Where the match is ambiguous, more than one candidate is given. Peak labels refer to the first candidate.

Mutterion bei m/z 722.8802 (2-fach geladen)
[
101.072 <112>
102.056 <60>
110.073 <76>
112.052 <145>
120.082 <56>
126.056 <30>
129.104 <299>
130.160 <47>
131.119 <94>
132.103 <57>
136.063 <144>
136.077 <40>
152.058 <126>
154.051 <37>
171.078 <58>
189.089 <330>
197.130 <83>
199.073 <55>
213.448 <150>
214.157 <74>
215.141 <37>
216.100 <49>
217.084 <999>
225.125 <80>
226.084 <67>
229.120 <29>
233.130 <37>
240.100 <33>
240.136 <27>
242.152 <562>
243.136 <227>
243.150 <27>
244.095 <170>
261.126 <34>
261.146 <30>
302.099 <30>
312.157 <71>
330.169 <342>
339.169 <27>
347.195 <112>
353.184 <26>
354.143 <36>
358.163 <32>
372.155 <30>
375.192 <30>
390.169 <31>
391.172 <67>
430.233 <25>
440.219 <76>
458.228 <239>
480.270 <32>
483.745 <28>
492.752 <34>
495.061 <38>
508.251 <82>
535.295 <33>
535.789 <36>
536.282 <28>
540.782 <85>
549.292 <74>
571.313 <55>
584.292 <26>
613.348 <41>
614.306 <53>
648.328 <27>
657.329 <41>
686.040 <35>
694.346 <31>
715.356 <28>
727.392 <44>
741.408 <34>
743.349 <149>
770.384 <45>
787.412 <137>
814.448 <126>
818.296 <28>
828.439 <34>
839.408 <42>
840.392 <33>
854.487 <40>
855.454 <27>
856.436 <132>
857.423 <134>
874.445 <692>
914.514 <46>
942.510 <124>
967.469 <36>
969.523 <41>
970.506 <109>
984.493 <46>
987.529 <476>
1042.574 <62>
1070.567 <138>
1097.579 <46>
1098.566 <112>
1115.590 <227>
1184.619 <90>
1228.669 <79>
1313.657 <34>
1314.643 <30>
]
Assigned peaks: 132.103: y1, 261.146: y2, 375.192: y3, 787.412: y6, 874.445: y7, 987.529: y8, 1115.590: y9, 1228.669: y10, 217.084: b2, 330.169: b3, 458.228: b4, 571.313: b5, 814.448: b7, 942.510: b8, 1070.567: b9, 535.789: b9²⁺, 1184.619: b10, 1313.657: b11, 657.329: b11²⁺, 243.136: y2-H2O, 358.163: y3-NH3, 770.384: y6-NH3, 856.436: y7-H2O, 857.423: y7-NH3, 969.523: y8-H2O, 970.506: y8-NH3, 1097.579: y9-H2O, 1098.566: y9-NH3, 549.292: y9-H2O²⁺, 199.073: b2-H2O, 312.157: b3-H2O, 440.219: b4-H2O, 584.292: b10-NH3²⁺, 648.328: b11-H2O²⁺, 189.089: a2, 430.233: a4, 914.514: a8, 1042.574: a9, 214.157: internal LQ-CO, 216.100: internal NE-CO, 226.084: internal NE-H2O, 242.152: internal LQ, 244.095: internal NE, 354.143: internal QNE-H2O, 372.155: internal QNE, 101.072: imm(Q), 102.056: imm(E), 536.282: b9²⁺ isotope, 1314.643: b11 isotope
Hits: {"SELQISRQQNEL": "very strong"}
Modifications: none
Formula: C59H101N19O23
Error: +9.7 ppm
Intensity explained: 69%
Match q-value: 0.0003
Source protein: Nuclear mitotic apparatus protein 1 (NUMA1, Q14980)
Organism: Homo sapiens
Neutral mass: 1443.746 Da
Order not shown by the fragments: S1-E2

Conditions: Sample source (organism): Homo sapiens. HLA-I complexes immunoprecipitated with cross-linked W6/32 antibody from 10^8 cells, C18 desalting, iRT spike-in; Easy-nLC 1200 with 450 mm C18 column, 120 min gradient, Q Exactive HF-X, DDA Top20 and DIA. Experimental condition: strain: HAP1; material: cultured cells; extract: HLA class I immunopeptides (W6/32 immunoprecipitation). No enzymatic digestion preceded the measurement of these peptides. Fragmentation was carried out by HCD.